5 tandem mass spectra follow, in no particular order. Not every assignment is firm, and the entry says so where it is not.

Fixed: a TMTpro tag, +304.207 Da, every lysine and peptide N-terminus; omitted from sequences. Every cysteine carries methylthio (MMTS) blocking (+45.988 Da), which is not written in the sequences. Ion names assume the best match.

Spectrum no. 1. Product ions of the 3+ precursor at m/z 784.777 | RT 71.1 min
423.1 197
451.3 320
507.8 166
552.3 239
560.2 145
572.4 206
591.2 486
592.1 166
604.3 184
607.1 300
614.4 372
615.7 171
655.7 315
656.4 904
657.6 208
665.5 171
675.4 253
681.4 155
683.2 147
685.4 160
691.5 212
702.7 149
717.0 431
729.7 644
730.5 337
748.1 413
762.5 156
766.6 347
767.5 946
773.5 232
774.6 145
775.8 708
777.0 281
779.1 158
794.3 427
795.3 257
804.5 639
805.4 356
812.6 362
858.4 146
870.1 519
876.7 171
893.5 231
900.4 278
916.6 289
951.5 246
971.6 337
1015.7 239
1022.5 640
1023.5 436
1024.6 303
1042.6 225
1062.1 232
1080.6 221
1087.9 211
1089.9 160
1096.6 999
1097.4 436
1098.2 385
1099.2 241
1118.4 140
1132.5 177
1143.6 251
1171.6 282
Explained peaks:
451.3 y1
614.4 y2
691.5 b7++ or y9-H2O++
729.7 y3
730.5 y3 M+1
748.1 b8++
779.1 precursor-H2O+++
812.6 b9++
858.4 y4
870.1 b10++
916.6 y10++
951.5 b11++
971.6 y5
1042.6 y6
1171.6 y7
Peptide matches: {"TDKLDEALEDYK": "fairly high, 90%"}
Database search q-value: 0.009
Organism: Homo sapiens
Measured neutral mass: 2351.309 Da

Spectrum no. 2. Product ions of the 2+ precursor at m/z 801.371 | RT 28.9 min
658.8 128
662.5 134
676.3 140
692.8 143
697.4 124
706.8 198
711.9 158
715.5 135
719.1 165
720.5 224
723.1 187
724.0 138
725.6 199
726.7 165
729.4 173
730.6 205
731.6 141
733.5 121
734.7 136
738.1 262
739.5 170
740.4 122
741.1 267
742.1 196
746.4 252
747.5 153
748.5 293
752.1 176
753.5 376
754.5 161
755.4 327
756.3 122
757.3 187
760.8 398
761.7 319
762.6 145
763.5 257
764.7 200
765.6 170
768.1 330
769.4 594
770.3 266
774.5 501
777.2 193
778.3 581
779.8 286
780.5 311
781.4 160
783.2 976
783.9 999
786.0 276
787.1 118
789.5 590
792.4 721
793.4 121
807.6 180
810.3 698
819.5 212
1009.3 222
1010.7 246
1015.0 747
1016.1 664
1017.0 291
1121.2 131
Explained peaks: none
Peptide matches: no confident match
Measured neutral mass: 1600.727 Da

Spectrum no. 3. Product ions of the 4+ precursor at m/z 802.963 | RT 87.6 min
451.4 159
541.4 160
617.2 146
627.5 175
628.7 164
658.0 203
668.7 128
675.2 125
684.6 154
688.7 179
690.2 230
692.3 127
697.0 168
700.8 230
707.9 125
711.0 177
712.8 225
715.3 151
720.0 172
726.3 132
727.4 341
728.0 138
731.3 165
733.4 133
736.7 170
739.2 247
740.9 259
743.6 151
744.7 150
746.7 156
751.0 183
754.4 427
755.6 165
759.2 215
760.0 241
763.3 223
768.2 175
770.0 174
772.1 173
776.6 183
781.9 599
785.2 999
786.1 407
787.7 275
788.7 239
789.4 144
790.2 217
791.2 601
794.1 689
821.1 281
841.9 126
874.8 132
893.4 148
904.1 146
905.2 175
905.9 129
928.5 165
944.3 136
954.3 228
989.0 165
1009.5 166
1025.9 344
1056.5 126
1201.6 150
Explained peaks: none
Peptide matches: no confident match
Measured neutral mass: 3207.823 Da

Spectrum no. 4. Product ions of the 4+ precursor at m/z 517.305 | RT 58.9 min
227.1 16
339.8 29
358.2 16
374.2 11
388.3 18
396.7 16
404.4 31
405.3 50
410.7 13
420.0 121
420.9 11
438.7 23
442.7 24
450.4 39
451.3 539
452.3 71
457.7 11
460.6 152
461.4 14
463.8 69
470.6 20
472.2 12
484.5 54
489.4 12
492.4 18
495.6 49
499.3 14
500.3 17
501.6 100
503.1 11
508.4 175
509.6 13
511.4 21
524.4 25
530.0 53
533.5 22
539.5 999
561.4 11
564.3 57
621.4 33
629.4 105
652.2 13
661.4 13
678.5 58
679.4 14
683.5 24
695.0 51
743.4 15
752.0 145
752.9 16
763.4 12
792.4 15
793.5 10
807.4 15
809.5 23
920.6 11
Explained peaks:
339.8 y3++
405.3 y4++
451.3 y1
460.6 y5-H2O++
539.5 y8+++
564.3 y2
629.4 b5++
678.5 y3
679.4 y3 M+1
695.0 b6++
752.0 b7++
809.5 y4
Peptide matches: {"FKM[Oxidation]PEMNIK": "fairly high, 90%"}
Measured neutral mass: 2065.191 Da

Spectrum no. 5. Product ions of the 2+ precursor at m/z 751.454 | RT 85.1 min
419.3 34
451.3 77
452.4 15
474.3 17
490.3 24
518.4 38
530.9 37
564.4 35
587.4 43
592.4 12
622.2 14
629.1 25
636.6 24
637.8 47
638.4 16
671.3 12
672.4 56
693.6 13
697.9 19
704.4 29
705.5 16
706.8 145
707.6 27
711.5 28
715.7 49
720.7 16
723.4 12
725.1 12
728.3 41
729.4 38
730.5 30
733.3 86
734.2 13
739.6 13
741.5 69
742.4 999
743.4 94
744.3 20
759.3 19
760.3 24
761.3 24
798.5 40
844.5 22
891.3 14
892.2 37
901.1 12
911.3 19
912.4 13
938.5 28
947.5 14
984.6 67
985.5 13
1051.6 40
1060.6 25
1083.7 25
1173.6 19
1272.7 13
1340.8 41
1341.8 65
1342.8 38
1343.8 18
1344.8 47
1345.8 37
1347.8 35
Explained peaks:
419.3 b1
451.3 y1
452.4 y1 M+1
490.3 a2
518.4 b2
564.4 y2
704.4 b3
705.5 b3 M+1
711.5 y3
742.4 precursor-H2O++
798.5 y4
938.5 b5
984.6 y5
985.5 y5 M+1
1051.6 b6
1083.7 y6
Peptide matches: {"NVWSFLK": "fairly high, 85%"}
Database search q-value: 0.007
Organism: Homo sapiens
Measured neutral mass: 1500.893 Da

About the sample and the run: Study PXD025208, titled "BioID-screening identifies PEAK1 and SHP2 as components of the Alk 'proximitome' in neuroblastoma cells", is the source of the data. This sample is of Homo sapiens origin. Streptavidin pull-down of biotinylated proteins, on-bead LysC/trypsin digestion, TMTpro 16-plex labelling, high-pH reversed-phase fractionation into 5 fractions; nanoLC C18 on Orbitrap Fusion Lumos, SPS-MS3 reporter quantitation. Recorded for this sample: strain: neuroblastoma cell line expressing inducible ALK-BirA*; material: cells; extract: streptavidin pull-down of biotinylated proteins. Digestion was done with trypsin. How were the spectra acquired? On Orbitrap Fusion Lumos, using CID. Fragment tolerance: 0.5 m/z.